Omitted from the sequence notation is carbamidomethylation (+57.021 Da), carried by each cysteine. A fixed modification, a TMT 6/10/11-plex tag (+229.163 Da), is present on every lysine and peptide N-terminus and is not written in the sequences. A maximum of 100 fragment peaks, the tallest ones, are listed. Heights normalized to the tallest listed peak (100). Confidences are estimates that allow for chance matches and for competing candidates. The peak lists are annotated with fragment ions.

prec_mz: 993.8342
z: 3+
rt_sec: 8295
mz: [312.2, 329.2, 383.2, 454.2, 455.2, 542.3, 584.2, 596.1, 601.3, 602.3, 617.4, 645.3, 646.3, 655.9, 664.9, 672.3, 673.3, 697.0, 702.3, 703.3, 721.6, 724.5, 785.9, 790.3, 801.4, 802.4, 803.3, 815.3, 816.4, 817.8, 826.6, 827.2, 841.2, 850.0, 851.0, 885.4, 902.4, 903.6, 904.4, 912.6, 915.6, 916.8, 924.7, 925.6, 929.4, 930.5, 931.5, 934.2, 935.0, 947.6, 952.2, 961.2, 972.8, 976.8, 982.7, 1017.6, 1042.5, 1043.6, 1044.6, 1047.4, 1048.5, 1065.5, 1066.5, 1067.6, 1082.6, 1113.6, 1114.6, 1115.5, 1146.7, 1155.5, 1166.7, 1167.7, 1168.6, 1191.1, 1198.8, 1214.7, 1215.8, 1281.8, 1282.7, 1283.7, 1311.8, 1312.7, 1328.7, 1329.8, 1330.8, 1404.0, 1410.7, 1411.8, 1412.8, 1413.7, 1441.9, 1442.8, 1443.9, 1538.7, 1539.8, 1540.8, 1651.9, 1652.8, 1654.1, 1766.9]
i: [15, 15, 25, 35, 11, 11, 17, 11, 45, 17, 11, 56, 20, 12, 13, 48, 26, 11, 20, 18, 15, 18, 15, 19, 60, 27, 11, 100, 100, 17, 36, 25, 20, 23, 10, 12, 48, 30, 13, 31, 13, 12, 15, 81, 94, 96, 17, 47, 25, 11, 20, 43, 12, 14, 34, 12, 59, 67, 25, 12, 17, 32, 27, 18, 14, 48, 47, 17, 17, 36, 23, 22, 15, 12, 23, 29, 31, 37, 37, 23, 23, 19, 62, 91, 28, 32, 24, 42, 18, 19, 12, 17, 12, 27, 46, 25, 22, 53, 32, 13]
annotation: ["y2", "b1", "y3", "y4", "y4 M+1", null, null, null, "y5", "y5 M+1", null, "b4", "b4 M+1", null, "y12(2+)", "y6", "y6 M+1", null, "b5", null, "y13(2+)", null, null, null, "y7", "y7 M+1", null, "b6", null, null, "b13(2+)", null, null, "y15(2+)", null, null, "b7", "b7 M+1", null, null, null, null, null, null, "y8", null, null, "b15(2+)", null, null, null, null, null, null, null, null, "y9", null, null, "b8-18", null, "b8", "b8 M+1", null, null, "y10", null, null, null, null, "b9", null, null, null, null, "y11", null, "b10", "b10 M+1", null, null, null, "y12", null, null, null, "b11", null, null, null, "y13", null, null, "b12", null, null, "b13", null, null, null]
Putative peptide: VCGVGISYTDEQINTAIQEAFAAHR (prob. 99%)
Elemental formula: C126[13C]4H204N35[15N]O42S
Monoisotopic mass: 2978.4759 Da
Precursor error: +1.6 ppm
Intensity explained: 44%
Bond coverage: 21 of 24
From protein: glutamine--tRNA ligase (PAPYR_2615, A0ABQ8URK0)
Location: 84-108

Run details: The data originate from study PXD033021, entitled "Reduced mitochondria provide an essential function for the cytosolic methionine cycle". The sample originates from Paratrimastix pyriformis. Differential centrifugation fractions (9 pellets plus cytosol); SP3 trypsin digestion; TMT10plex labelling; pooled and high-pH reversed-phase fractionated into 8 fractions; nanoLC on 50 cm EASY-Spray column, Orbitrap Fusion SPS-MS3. Experimental condition: material: cells; tmt channels: differential centrifugation subcellular fractions (LOPIT). Protein digestion was performed with trypsin. Instrument used: Orbitrap Fusion. Fragmentation used: CID. Fragment m/z values are accurate only to about 0.5.